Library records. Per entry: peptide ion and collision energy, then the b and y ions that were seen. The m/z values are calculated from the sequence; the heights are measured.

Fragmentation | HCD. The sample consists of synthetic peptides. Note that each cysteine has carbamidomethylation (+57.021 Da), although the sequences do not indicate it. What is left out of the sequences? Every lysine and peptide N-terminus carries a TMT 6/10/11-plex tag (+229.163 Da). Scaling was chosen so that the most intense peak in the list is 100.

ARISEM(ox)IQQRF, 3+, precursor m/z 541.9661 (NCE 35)
<peaks>
166.0863 33 "y1"
229.1579 50 "b2++"
322.1874 17 "y2"
393.7372 83 "b5++"
450.2459 67 "y3"
467.2549 67 "b6++"
523.7969 33 "b7++"
578.3045 100 "y4"
587.8262 50 "b8++"
651.8555 17 "b9++"
691.3886 50 "y5"
</peaks>

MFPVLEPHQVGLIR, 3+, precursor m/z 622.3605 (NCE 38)
<peaks>
175.1190 23 "y1"
288.2030 3 "y2"
361.2107 30 "b1"
401.2871 2 "y3"
411.7509 55 "y7++"
458.3085 26 "y4"
460.2773 42 "y8++"
508.2791 100 "b2"
557.3770 45 "y5"
581.3406 1 "y10++"
590.8229 7 "b8++"
605.3318 9 "b3"
654.8522 6 "b9++"
679.4012 1 "y12++"
685.4355 72 "y6"
704.4003 84 "b4"
732.8972 4 "b11++"
817.4844 35 "b5"
822.4944 24 "y7"
919.5472 53 "y8"
946.5269 39 "b6"
1043.5797 1 "b7"
1048.5898 7 "y9"
1161.6738 4 "y10"
1357.7950 2 "y12"
</peaks>

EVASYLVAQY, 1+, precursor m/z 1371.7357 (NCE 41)
<peaks>
359.2128 92 "b1"
458.2812 64 "b2"
529.3184 75 "b3"
616.3503 100 "b4"
779.4137 38 "b5"
892.4977 16 "b6"
991.5662 2 "b7"
</peaks>

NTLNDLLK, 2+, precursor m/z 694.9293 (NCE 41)
<peaks>
344.2131 72 "b1"
376.2757 90 "y1"
445.2608 46 "b2"
489.3598 35 "y2"
558.3448 24 "b3"
602.4438 37 "y3"
672.3878 16 "b4"
717.4708 9 "y4"
787.4147 100 "b5"
831.5137 15 "y5"
900.4988 14 "b6"
944.5978 6 "y6"
1013.5829 13 "b7"
1045.6455 8 "y7"
</peaks>

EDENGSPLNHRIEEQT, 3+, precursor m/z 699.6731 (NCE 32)
<peaks>
120.0655 15 "y1"
248.1241 10 "y2"
474.2397 21 "b2"
603.2823 27 "b3"
618.8202 48 "y10++"
662.3362 13 "y11++"
717.3253 12 "b4"
739.8629 22 "b11++"
774.3467 50 "b5"
775.3945 22 "y6"
796.4050 12 "b12++"
860.9262 32 "b13++"
861.3788 100 "b6"
912.4534 22 "y7"
925.4475 51 "b14++"
989.4768 20 "b15++"
1026.4963 23 "y8"
1071.5156 9 "b8"
1236.6332 10 "y10"
</peaks>

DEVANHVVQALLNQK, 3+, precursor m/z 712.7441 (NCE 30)
<peaks>
345.1971 2 "b1"
376.2757 18 "y1"
448.2272 100 "b6++"
474.2397 2 "b2"
497.7614 64 "b7++"
504.3343 12 "y2"
522.3242 1 "y7++"
547.2956 41 "b8++"
573.3082 2 "b3"
611.3249 46 "b9++"
618.3773 40 "y3"
644.3453 3 "b4"
646.8434 75 "b10++"
703.3855 31 "b11++"
731.4613 30 "y4"
758.3882 29 "b5"
759.9275 10 "b12++"
816.9490 3 "b13++"
844.5453 18 "y5"
880.9783 2 "b14++"
895.4471 7 "b6"
915.5825 15 "y6"
994.5155 4 "b7"
1043.6411 15 "y7"
1093.5840 2 "b8"
1142.7095 20 "y8"
1241.7778 2 "y9"
</peaks>

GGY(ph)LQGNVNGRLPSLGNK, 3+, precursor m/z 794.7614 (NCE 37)
<peaks>
287.1917 17 "b1"
344.2131 10 "b2"
376.2757 86 "y1"
422.7581 18 "y6++"
490.3187 13 "y2"
547.3401 47 "y3"
557.3507 10 "y8++"
585.8615 15 "y9++"
587.2428 26 "b3"
642.8829 18 "y10++"
660.4242 20 "y4"
692.4171 14 "y11++"
700.3268 22 "b4"
713.3455 50 "b11++"
747.4562 18 "y5"
749.4386 11 "y12++"
769.8875 13 "b12++"
777.9493 26 "y13++"
828.3854 25 "b5"
841.9786 18 "y14++"
844.5090 100 "y6"
885.4069 7 "b6"
898.5206 12 "y15++"
957.5930 23 "y7"
999.4498 31 "b7"
1004.0042 11 "b17++"
1048.5461 17 "y17++"
1098.5182 15 "b8"
</peaks>

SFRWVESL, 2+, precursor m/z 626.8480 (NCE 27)
<peaks>
132.1019 9 "y1"
219.1339 28 "y2"
317.2022 7 "b1"
348.1765 8 "y3"
395.2163 6 "y6++"
403.7292 13 "b4++"
453.2634 9 "b5++"
517.7847 100 "b6++"
561.3007 53 "b7++"
620.3718 11 "b3"
789.4254 22 "y6"
905.5195 5 "b5"
936.4938 8 "y7"
1034.5621 9 "b6"
</peaks>

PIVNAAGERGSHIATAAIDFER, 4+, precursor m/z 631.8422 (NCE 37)
<peaks>
175.1190 20 "y1"
226.1186 2 "y3++"
440.3070 11 "b2"
451.2299 21 "y3"
473.5949 13 "b12+++"
511.2896 2 "b13+++"
534.9686 5 "b14+++"
539.3754 7 "b3"
566.2569 12 "y4"
568.6512 2 "b15+++"
569.3325 4 "b9++"
592.3303 2 "b16+++"
597.8433 1 "b10++"
641.3593 35 "b11++"
653.4184 7 "b4"
679.3409 12 "y5"
709.8887 100 "b12++"
724.4555 4 "b5"
750.3781 17 "y6"
766.4308 6 "b13++"
801.9493 2 "b14++"
821.4152 12 "y7"
865.4344 2 "y16++"
887.9917 1 "b16++"
922.4629 18 "y8"
993.5000 16 "y9"
1106.5841 2 "y10"
</peaks>